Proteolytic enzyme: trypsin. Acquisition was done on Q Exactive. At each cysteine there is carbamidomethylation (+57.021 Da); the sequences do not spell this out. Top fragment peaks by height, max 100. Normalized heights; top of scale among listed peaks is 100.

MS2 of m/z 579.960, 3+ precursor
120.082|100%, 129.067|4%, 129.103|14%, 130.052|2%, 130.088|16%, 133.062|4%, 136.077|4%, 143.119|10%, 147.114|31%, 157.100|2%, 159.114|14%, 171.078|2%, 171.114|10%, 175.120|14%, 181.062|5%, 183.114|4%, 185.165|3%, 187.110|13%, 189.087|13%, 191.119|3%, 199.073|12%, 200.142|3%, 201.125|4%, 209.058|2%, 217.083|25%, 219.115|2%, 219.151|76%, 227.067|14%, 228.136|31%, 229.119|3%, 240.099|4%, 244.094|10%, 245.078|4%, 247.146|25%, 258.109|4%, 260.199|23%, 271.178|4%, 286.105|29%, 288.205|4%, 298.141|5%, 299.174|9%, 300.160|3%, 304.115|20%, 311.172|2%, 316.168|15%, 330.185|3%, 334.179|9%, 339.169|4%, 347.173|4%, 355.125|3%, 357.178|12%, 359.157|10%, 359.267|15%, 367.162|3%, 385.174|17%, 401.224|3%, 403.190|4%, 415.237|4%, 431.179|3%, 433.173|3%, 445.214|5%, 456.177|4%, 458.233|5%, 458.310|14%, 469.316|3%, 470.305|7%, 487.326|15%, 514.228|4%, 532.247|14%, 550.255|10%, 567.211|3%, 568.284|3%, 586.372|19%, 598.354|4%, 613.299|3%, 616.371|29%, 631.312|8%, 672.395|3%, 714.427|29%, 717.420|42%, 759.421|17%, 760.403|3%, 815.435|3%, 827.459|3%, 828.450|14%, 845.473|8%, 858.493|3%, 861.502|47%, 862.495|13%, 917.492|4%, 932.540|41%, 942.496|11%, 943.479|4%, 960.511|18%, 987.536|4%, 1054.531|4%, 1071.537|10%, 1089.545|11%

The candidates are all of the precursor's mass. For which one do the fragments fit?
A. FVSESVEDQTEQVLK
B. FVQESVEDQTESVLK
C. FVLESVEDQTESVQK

Which one? A, FVSESVEDQTEQVLK. Match counts for b and y ions: 12 for A, 4 for B and 3 for C.

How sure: very strong
Annotation: 147.114 = y1 | 260.199 = y2 | 359.267 = y3 | 487.326 = y4 | 616.371 = y5 | 717.420 = y6 | 845.473 = y7 | 960.511 = y8 | 1089.545 = y9 | 247.146 = b2 | 334.179 = b3 | 550.255 = b5 | 129.103 = y1-H2O | 130.088 = y1-NH3 | 469.316 = y4-H2O | 470.305 = y4-NH3 | 828.450 = y7-NH3 | 942.496 = y8-H2O | 943.479 = y8-NH3 | 1071.537 = y9-H2O | 316.168 = b3-H2O | 445.214 = b4-H2O | 532.247 = b5-H2O | 631.312 = b6-H2O | 219.151 = a2 | 159.114 = internal VS-CO | 187.110 = internal VS | 189.087 = internal SE-CO | 199.073 = internal SE-H2O | 200.142 = internal QV-CO | 201.125 = internal VE-CO | 217.083 = internal SE | 227.067 = internal ED-H2O | 228.136 = internal QV | 229.119 = internal VE | 240.099 = internal EQ-H2O | 244.094 = internal DQ | 245.078 = internal ED | 258.109 = internal EQ | 286.105 = internal SES-H2O | 304.115 = internal SES | 339.169 = internal EQV-H2O | 357.178 = internal EQV | 359.157 = internal QTE | 431.179 = internal SVED | 120.082 = immonium F